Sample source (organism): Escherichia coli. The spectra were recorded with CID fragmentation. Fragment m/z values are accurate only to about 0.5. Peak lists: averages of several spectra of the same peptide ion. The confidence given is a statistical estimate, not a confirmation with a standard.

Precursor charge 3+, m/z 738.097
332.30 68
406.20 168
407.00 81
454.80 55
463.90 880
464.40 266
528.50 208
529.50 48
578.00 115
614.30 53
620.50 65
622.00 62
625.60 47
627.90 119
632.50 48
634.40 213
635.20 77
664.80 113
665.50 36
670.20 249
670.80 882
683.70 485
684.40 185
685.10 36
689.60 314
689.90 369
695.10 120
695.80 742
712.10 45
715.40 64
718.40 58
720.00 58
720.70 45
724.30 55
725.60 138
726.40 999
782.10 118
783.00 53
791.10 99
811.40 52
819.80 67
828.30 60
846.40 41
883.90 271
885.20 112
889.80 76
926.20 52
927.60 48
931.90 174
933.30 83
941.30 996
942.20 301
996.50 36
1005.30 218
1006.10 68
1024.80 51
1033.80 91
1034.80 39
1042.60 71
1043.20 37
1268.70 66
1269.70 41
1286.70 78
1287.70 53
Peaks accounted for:
- 332.30: y3
- 406.20: b7++
- 463.90: b8++
- 528.50: b9++
- 578.00: b10++
- 614.30: y6-H2O
- 627.90: b17+++
- 632.50: y6
- 634.40: b11++
- 670.80: b18+++
- 683.70: b12++
- 689.60: b19+++
- 715.40: y7-H2O
- 782.10: b14-H2O++
- 791.10: b14++
- 811.40: b7
- 846.40: y8
- 883.90: b16++
- 927.60: y9-H2O
- 941.30: b17++
- 1005.30: b18++
- 1033.80: b19++
- 1286.70: y12
- 1287.70: y12 isotope
Putative peptide: AAKIRRDDEVIVLTGKDKGK
Assignment confidence: 0.99
Calculated monoisotopic mass: 2211.2699 Da | Explained intensity: 52% | Source protein: Large ribosomal subunit protein uL24 (rplX, P60624) | Taxon: Escherichia coli | Order not shown by the fragments: A1-D7, L13-T14, G15-K16